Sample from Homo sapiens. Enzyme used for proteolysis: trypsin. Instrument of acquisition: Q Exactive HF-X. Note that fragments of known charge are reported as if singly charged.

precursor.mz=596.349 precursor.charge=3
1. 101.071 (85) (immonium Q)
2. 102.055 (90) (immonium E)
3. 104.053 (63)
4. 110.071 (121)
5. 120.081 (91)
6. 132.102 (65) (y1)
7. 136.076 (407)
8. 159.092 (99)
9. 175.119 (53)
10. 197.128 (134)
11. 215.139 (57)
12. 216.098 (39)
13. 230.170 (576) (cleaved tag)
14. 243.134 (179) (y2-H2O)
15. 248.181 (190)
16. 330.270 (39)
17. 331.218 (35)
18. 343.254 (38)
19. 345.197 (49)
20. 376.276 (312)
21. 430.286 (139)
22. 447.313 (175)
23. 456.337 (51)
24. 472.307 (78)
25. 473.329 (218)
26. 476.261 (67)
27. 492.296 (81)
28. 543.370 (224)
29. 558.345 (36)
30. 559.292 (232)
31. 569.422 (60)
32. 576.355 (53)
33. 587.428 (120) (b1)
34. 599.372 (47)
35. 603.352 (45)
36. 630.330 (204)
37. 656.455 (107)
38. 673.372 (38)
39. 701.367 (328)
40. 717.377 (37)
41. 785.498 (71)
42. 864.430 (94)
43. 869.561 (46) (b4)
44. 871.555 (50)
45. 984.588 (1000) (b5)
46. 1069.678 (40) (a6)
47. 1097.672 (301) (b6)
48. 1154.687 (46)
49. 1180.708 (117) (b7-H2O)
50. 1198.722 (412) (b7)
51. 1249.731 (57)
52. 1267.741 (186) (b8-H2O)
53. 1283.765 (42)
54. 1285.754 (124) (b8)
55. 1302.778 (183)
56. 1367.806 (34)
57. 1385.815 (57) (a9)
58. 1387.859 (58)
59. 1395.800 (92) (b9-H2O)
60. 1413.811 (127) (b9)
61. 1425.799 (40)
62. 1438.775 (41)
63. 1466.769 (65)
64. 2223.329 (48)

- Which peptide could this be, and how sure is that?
  [+229.1629]-K[+229.1629]PANDITSQLEI - 99%